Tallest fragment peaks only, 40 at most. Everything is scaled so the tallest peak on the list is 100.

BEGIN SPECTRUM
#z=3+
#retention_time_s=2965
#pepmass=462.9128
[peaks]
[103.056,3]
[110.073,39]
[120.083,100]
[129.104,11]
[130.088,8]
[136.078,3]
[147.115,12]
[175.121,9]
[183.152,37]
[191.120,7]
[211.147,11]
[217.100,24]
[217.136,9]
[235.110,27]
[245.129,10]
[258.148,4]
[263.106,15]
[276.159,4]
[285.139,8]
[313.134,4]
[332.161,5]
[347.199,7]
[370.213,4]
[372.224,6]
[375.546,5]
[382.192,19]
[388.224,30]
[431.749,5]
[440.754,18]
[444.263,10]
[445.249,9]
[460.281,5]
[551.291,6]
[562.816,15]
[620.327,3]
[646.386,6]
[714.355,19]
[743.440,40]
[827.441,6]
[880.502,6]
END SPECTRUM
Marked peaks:
- 147.115: y(1)
- 276.159: y(2)
- 347.199: y(3)
- 460.281: y(4)
- 646.386: y(6)
- 743.440: y(7)
- 372.224: y(7)++
- 880.502: y(8)
- 440.754: y(8)++
- 562.816: y(10)++
- 375.546: y(10)+++
- 620.327: y(11)++
- 263.106: b(2)
- 129.104: y(1)-H2O
- 130.088: y(1)-NH3
- 258.148: y(2)-H2O
- 431.749: y(8)-H2O++
- 235.110: a(2)
- 332.161: a(3)
- 285.139: int FH
- 382.192: int PFH
- 110.073: imm. H
- 120.083: imm. F
Proposed sequence: FDPFHPSVLAEK 99%
Mods: none
Molecular formula: C66H95N15O18
Calculated monoisotopic mass: 1385.6980 Da
Share of listed intensity explained: 64%
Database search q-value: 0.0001
Species: Carnobacterium divergens
Precursor neutral mass: 1385.717 Da

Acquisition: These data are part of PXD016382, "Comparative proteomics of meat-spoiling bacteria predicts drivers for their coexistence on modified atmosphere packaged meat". Sample conditions: material: bacterial cells; medium: meat simulation medium; time: exponential growth phase. For digestion, trypsin was used. MS2 spectra: HCD, acquired on Q Exactive HF-X.